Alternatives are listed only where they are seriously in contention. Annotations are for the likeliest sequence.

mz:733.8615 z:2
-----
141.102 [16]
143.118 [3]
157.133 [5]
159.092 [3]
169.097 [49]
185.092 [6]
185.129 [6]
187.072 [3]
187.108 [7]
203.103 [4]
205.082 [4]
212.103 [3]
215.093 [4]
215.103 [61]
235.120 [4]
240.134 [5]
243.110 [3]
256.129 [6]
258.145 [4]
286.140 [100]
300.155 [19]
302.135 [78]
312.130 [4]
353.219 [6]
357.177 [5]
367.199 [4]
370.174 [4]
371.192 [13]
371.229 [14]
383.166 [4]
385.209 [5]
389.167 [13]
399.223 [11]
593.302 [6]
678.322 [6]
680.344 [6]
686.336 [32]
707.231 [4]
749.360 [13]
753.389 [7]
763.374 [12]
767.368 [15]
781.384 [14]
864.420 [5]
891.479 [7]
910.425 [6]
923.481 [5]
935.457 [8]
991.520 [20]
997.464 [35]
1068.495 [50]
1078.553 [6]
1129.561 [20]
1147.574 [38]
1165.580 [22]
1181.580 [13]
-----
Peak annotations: internal PA-CO (141.102), internal AL-CO (157.133), internal PA (169.097), internal SP (185.092), internal AL (185.129), y2-H2O (187.072), a2 (187.108), y2 (205.082), b2 (215.103), internal HP (235.120), internal SPA (256.129), a3 (258.145), b3 (286.140), internal DAL (300.155), y3 (302.135), internal SSH (312.130), internal DALA (371.192), a4 (371.229), internal ASSH (383.166), internal PLSS (385.209), y4 (389.167), b4 (399.223), y7 (686.336), a8 (753.389), b8-H2O (763.374), b8 (781.384), y9 (910.425), b10 (991.520), y10 (997.464), y11 (1068.495), b11 (1078.553), b12-H2O (1147.574), b12 (1165.580), y12 (1181.580)
Putative peptide: VDALASSHPLSSPAD
How sure: firm, 99%
Chemical formula: C62H99N17O24; Precursor mass error: +2.4 ppm; Share of listed intensity explained: 83%; Cleavages seen: 10 of 14; Protein's organism: Mus musculus; Observed mass: 1465.708 Da; Residues the ladder does not order: V1-D2, S7-H8, P9-L10, A14-D15

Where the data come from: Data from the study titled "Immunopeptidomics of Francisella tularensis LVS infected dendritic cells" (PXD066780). The peptides under study were measured in the absence of a protease digestion step. Instrument of acquisition: Q Exactive.